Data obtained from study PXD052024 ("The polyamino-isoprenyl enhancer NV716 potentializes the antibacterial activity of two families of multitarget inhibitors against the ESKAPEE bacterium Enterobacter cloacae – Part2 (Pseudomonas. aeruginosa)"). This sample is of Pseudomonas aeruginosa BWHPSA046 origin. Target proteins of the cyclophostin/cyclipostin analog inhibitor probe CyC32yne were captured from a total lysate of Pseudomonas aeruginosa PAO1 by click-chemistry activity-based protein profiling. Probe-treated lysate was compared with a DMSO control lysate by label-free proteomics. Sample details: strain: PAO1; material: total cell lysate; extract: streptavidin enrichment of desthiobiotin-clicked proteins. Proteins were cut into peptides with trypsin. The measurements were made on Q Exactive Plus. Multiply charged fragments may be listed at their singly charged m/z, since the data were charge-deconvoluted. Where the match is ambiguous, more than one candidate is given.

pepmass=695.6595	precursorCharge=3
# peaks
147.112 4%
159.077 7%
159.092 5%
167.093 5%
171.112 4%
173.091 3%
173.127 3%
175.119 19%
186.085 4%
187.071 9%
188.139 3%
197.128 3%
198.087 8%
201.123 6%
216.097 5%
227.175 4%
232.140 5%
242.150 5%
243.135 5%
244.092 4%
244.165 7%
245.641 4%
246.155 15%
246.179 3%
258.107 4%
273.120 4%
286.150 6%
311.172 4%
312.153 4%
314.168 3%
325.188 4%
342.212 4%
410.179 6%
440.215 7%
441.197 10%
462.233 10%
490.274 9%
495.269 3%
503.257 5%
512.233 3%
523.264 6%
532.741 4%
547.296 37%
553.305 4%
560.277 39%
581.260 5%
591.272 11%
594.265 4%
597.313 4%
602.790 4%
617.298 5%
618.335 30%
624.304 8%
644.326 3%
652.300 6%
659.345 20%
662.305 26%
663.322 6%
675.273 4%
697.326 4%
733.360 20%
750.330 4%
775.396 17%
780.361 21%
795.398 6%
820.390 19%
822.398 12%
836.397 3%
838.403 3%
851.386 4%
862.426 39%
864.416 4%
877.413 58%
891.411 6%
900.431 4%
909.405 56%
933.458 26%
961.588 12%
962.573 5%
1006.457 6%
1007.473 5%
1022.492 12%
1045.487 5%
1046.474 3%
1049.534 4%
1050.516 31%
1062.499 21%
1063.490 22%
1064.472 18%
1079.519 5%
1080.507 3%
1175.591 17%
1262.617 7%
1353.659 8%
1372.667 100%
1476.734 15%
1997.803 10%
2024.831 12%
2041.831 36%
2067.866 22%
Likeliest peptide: ANSHLEGAELGEGSDAGPFAR
Estimated confidence: 99%
Molecular formula: C87H133N27O33
Theoretical neutral mass: 2083.9559 Da
Precursor mass error: +0.4 ppm
Share of listed intensity explained: 37%
Bond coverage: 18 of 20
From protein: Bifunctional protein GlmU (glmU, Q9HT22)
Protein positions: 308-328
Taxon: Pseudomonas aeruginosa
Neutral mass: 2083.957 Da
Peak annotations: y1 at 175.119, y2 at 246.155, y4 at 490.274, y4^2 at 245.641, y5 at 547.296, y6 at 618.335, y7 at 733.360, y8 at 820.390, y9 at 877.413, y10 at 1006.457, y11 at 1063.490, y17^2 at 838.403, y20^2 at 1007.473, b2 at 186.085, b3 at 273.120, b4 at 410.179, b5 at 523.264, b6 at 652.300, b8 at 780.361, b9 at 909.405, b10 at 1022.492, b11 at 1079.519, y11-H2O at 1045.487, y11-NH3 at 1046.474, b9-H2O at 891.411, b11-NH3 at 1062.499, a5 at 495.269, a6 at 624.304, internal-GEG at 244.092, internal-EGA at 258.107, internal-AEL at 314.168